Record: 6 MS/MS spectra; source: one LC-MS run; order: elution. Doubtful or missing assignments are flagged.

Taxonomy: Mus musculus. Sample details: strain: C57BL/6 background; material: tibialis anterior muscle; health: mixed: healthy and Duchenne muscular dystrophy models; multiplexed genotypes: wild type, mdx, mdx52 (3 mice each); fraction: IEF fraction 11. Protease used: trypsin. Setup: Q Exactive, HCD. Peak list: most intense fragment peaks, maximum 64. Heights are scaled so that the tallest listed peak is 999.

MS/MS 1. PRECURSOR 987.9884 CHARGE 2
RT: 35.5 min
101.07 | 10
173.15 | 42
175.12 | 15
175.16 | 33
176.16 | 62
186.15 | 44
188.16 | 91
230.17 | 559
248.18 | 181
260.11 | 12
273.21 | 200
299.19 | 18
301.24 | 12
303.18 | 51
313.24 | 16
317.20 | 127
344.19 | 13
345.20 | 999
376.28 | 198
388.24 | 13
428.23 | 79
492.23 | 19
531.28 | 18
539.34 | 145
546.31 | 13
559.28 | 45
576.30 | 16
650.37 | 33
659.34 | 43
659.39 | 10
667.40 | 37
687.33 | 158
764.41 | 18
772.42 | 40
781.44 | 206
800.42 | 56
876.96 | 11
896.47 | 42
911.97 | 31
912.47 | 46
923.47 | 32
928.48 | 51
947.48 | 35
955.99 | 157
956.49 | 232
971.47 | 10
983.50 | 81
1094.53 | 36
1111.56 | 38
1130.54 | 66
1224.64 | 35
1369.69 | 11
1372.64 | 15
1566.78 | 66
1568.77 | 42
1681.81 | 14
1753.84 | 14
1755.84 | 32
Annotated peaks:
376.28  y1+ +K[TMT6plex]
539.34  y2+ +Y
667.40  y3+ +Q
781.44  y4+ +N
896.47  y5+ +D
983.50  y6+ +S
1111.56  y7+ +Q
1224.64  y8+ +I
345.20  b1+ +[TMT6plex]-N[Deamidated]
492.23  b2+ +M[Oxidation]
650.37  y3-NH3+
764.41  y4-NH3+
1094.53  y7-NH3+
1566.78  y11-CH4SO+
428.23  b2-CH4SO+
559.28  b3-CH4SO+
687.33  b4-CH4SO+
800.42  b5-CH4SO+
928.48  b6-CH4SO+
1130.54  b8-CH4SO+
1372.64  b10-CH4SO+
317.20  a1+
955.99  precursor-CH4SO++
260.11  int. MQ
101.07  Imm-Q
230.17  tag ion
956.49  precursor-CH4SO++ isotope
Top candidate: [TMT6plex]-N[Deamidated]M[Oxidation]MQIQSDNQYK[TMT6plex]
P(correct): 0.90
Also possible: [TMT6plex]-N[Deamidated]MM[Oxidation]QIQSDNQYK[TMT6plex] (prob. 0.10)
Cleavages seen: 10 of 11

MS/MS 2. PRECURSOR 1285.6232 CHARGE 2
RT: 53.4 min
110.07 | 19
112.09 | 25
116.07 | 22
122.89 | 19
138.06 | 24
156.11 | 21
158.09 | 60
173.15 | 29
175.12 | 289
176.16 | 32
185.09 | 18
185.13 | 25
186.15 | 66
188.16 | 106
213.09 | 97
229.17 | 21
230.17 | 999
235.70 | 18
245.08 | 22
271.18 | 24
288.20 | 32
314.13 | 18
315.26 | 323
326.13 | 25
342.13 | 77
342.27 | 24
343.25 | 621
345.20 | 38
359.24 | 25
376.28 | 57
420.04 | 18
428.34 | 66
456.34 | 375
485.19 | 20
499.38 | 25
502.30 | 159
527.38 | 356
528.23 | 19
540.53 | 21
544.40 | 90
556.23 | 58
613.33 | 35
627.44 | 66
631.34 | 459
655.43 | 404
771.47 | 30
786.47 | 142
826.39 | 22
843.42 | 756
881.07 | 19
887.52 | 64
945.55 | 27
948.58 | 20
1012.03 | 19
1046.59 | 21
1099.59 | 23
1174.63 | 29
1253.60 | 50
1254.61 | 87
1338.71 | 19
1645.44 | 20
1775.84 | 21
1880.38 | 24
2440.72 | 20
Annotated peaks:
175.12  y1+ +R
288.20  y2+ +L
359.24  y3+ +A
502.30  y4+ +E[Methyl]
631.34  y5+ +E
843.42  y7+ +PD
343.25  b1+ +[TMT6plex]-I
456.34  b2+ +L
527.38  b3+ +A
655.43  b4+ +Q
786.47  b5+ +M
887.52  b6+ +T
1174.63  b9+ +GTE
158.09  y1-NH3+
271.18  y2-NH3+
613.33  y5-H2O+
826.39  y7-NH3+
315.26  a1+
428.34  a2+
499.38  a3+
627.44  a4+
185.09  int. DP-CO
185.13  int. LA
213.09  int. DP
245.08  int. DE
342.13  int. PDE
485.19  int. PDEE[Methyl]
556.23  int. PDEE[Methyl]A
112.09  Imm-R-NH3
230.17  tag ion
Top candidate: [TMT6plex]-ILAQMTGTEYM[Oxidation]QDPDEE[Methyl]ALR
P(correct): 0.85
Also possible: nothing close
Cleavages seen: 13 of 19

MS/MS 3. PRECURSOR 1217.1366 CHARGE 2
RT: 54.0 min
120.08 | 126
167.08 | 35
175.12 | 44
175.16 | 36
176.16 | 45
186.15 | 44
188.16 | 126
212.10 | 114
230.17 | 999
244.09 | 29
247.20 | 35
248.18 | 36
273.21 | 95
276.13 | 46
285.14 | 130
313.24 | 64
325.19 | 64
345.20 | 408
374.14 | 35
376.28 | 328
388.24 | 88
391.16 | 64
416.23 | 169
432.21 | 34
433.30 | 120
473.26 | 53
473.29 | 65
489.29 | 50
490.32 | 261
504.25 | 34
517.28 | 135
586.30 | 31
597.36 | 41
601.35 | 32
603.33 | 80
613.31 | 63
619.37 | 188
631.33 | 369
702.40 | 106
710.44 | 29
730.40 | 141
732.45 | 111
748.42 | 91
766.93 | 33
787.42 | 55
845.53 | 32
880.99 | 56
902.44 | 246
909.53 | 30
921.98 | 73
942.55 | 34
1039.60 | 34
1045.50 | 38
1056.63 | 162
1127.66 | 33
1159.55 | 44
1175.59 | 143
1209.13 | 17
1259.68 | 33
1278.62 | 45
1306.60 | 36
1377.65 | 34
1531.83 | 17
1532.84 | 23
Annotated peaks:
376.28  y1+ +K[TMT6plex]
490.32  y2+ +N
619.37  y3+ +E
732.45  y4+ +L
845.53  y5+ +I
1056.63  y7+ +PN
1127.66  y8+ +A
1531.83  y12+
345.20  b1+ +[TMT6plex]-D
416.23  b2+ +A
517.28  b3+ +T
631.33  b4+ +N
730.40  b5+ +V
787.42  b6+ +G
902.44  b7+ +D
1045.50  b8+ +E[Methyl]
1159.55  b10+ +GG
1306.60  b11+ +F
1377.65  b12+ +A
473.29  y2-NH3+
601.35  y3-H2O+
942.55  y6-NH3+
1039.60  y7-NH3+
613.31  b4-H2O+
388.24  a2+
489.29  a3+
603.33  a4+
702.40  a5+
1278.62  a11+
212.10  int. PN
244.09  int. EN
276.13  int. GFA
325.19  int. PNI
120.08  Imm-F
230.17  tag ion
1532.84  y12+ isotope
Top candidate: [TMT6plex]-DATNVGDE[Methyl]GGFAPNILENK[TMT6plex]
P(correct): 0.90
Also possible: nothing close
Cleavages seen: 16 of 18

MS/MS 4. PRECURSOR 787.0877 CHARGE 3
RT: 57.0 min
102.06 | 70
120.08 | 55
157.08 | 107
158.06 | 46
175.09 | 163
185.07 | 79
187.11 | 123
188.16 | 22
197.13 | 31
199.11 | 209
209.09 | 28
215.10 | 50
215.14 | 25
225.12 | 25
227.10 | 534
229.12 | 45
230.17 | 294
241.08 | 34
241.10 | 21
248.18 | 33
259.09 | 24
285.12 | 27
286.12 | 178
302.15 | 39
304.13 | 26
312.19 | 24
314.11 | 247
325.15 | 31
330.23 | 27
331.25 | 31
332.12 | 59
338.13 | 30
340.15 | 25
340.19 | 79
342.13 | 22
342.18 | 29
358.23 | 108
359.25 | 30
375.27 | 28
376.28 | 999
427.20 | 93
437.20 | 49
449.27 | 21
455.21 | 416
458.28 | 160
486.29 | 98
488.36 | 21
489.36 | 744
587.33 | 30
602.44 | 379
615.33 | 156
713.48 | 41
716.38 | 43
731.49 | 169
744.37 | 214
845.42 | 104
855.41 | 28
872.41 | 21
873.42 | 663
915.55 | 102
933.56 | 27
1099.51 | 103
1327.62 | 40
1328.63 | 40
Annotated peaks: -
Top candidate: no peptide assigned

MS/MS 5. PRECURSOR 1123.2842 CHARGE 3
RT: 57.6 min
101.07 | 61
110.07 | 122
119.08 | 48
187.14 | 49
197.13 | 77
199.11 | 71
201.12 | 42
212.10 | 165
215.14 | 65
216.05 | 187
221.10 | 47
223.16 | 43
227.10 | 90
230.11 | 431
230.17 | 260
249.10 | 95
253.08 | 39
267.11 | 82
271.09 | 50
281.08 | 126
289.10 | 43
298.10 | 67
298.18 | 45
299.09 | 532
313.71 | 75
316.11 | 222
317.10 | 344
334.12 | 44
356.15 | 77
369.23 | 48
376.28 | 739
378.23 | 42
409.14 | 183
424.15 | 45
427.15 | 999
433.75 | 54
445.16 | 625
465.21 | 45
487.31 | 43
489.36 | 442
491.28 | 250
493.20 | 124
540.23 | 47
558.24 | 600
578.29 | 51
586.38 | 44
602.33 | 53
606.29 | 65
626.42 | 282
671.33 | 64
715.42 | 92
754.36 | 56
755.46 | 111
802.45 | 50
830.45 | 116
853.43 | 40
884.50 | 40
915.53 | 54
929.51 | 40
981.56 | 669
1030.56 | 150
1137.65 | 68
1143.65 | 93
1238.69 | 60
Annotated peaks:
376.28  y1+ +K[TMT6plex]
489.36  y2+ +I
626.42  y3+ +H
313.71  y3++
755.46  y4+ +E
378.23  y4++
884.50  y5+ +E
981.56  y6+ +P
491.28  y6++
1137.65  y8+ +GV
1238.69  y9+ +T
369.23  y4-H2O++
433.75  y5-H2O++
356.15  int. PEE
493.20  int. PEEH
606.29  int. PEEHI
101.07  Imm-Q
110.07  Imm-H
230.17  tag ion
Top candidate: [TMT6plex]-DTQLITVDEK[Succinyl]LDITTLTGVPEEHIK[TMT6plex] isolated at M+1
P(correct): 0.40
Also possible: nothing close

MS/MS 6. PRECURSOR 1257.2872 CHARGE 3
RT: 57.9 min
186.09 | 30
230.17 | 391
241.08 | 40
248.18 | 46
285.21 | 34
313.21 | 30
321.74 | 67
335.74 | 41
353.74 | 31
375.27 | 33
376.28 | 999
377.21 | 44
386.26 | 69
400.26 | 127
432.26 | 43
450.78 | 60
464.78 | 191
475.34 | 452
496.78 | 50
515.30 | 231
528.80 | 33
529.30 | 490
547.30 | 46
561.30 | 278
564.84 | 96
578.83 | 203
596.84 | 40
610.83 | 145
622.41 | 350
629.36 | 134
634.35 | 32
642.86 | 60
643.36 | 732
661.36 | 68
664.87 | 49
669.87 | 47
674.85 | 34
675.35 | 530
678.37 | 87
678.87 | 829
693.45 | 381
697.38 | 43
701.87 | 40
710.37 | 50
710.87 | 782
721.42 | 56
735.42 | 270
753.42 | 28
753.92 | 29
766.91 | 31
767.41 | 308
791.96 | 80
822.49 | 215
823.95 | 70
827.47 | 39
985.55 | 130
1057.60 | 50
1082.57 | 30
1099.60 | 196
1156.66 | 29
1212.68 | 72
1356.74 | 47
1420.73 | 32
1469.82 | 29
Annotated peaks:
496.78  y8++
561.30  y9++ +E
701.87  y12++ +PSP
230.17  tag ion
Top candidate: [TMT6plex]-PQPC[Carbamidomethyl]PSPEPRPRPC[Carbamidomethyl]PQPC[Carbamidomethyl]PSPEPRPC[Carbamidomethyl]PPLR
P(correct): 0.25
Also possible: [TMT6plex]-M[Oxidation]LFSHDYVFWC[Carbamidomethyl]GDFNYRIDLPNEEVK[TMT6plex] isolated at M+1 (prob. 0.10)